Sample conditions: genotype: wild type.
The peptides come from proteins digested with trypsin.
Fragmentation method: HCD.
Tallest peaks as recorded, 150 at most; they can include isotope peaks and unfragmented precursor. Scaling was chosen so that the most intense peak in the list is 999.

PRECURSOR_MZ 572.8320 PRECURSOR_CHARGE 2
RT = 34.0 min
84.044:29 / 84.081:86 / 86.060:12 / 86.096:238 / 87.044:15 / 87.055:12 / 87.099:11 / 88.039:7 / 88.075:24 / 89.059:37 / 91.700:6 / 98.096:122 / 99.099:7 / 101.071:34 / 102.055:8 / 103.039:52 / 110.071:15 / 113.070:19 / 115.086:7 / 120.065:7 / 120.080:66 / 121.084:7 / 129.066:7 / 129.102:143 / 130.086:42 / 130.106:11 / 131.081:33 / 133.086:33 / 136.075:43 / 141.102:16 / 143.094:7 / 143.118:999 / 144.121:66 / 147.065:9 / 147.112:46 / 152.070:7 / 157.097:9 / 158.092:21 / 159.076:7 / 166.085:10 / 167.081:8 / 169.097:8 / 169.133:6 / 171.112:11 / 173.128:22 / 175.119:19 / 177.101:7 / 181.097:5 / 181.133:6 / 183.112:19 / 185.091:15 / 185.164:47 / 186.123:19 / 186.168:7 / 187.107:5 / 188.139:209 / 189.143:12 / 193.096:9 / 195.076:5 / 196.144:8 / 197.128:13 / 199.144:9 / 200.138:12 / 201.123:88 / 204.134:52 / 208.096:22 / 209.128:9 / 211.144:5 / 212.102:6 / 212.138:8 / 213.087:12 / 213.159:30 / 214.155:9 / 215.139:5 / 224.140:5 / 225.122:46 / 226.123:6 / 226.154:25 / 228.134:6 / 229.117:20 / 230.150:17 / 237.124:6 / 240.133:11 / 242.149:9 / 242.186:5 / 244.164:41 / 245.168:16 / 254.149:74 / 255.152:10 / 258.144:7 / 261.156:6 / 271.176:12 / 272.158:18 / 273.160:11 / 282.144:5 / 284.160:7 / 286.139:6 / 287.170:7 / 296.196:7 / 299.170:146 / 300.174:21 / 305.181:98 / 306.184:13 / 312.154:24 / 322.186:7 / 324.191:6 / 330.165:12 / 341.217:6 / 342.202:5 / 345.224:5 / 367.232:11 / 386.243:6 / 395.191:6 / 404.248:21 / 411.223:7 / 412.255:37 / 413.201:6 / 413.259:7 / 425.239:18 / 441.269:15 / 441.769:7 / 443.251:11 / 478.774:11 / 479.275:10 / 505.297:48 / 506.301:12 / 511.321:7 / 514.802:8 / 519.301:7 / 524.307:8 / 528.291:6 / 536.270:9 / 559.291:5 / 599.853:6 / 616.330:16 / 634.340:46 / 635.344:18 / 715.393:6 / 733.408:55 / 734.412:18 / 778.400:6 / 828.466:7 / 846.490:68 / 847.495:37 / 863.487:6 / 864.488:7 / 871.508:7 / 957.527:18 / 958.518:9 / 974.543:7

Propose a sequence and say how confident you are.
[Carbamidomethyl]-IQLVETVTGK
Estimated probability: 90%

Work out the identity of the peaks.
147.11 [y1] | 204.13 [y2] | 305.18 [y3] | 404.25 [y4] | 505.30 [y5] | 634.34 [y6] | 733.41 [y7] | 846.49 [y8] | 974.54 [y9] | 171.11 [b1] | 299.17 [b2] | 412.26 [b3] | 511.32 [b4] | 129.10 [y1-H2O] | 130.09 [y1-NH3] | 186.12 [y2-H2O] | 187.11 [y2-NH3] | 287.17 [y3-H2O] | 386.24 [y4-H2O] | 616.33 [y6-H2O] | 715.39 [y7-H2O] | 957.53 [y9-NH3] | 478.77 [y9-H2O 2+] | 282.14 [b2-NH3] | 143.12 [a1] | 271.18 [a2] | 131.08 [int(TG-CO)] | 159.08 [int(TG)] | 173.13 [int(TV-CO)] | 183.11 [int(TV-H2O)] | 185.16 [int(LV-CO)] | 201.12 [int(TV)] | 213.16 [int(LV)] | 214.16 [int(QL-CO)] | 229.12 [int(VE)] | 240.13 [int(VTG-H2O)] | 242.15 [int(QL)] | 258.14 [int(VTG)] | 312.15 [int(VET-H2O)] | 324.19 [int(LVE-H2O)] | 330.17 [int(VET)] | 341.22 [int(QLV)] | 342.20 [int(LVE)] | 443.25 [int(LVET)] | 84.04 [imm. E-H2O] | 84.08 [imm. K-NH3] | 86.10 [imm. L/I] | 101.07 [imm. Q] | 102.06 [imm. E] | 87.10 [imm. L/I isotope] | 130.11 [y1-H2O isotope] | 144.12 [a1 isotope] | 186.17 [int(LV-CO) isotope] | 300.17 [b2 isotope] | 306.18 [y3 isotope] | 413.26 [b3 isotope] | 479.28 [y9-H2O 2+ isotope] | 506.30 [y5 isotope] | 635.34 [y6 isotope] | 734.41 [y7 isotope] | 847.50 [y8 isotope]

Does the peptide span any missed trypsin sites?
Missed cleavages: none.

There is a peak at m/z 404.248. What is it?
The identity of the m/z 404.248 peak is y4: the last 4 residues (VTGK), charge 1+.

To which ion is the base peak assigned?
The identity of the m/z 143.118 peak is a1: the first residue (I), charge 1+, minus CO.